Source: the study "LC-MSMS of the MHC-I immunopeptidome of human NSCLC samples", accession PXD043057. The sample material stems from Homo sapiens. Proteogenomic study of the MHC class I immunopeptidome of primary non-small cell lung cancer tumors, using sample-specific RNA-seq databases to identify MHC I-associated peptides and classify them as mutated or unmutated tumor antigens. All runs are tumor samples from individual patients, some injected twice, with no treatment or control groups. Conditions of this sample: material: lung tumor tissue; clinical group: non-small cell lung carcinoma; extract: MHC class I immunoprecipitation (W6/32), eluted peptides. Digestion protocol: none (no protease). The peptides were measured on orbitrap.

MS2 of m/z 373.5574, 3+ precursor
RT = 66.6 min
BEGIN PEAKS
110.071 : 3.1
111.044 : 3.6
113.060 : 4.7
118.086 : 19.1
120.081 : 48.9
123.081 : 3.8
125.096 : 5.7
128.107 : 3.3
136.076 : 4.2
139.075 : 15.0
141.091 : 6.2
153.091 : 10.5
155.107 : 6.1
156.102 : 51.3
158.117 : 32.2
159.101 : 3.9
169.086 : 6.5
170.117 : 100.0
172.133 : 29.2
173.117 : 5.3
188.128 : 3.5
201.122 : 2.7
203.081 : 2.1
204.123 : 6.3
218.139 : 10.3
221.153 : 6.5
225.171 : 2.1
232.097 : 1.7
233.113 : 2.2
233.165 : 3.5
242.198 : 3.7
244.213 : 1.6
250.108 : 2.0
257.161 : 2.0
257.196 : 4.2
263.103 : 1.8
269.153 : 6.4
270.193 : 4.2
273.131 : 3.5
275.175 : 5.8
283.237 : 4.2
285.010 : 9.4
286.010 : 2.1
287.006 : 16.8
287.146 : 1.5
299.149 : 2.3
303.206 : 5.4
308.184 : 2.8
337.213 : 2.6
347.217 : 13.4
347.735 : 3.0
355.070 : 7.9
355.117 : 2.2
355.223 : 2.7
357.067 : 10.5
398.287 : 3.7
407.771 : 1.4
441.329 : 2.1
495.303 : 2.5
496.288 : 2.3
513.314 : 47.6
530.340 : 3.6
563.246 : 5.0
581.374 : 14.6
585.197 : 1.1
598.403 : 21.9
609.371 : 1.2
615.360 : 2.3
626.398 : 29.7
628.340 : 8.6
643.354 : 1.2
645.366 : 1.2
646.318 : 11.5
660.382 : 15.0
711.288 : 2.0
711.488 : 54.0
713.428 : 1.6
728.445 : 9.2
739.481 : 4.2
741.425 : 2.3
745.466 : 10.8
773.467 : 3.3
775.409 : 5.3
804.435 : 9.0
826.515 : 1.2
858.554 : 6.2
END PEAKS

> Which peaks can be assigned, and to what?
118.086 y1+, 233.113 y2+, 270.193 b2+, 398.287 b3+, 513.314 b4+, 257.161 b4++, 626.398 b5+, 739.481 b6+, 495.303 b4-H2O+, 496.288 b4-NH3+, 609.371 b5-NH3+, 242.198 a2+, 598.403 a5+, 711.488 a6+, 120.081 immonium F

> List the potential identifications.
{"RLKDIIFDV": "99%"}

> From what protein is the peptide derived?
RNA ligase 1 (RLIG1, Q8N999), residues 317 to 325.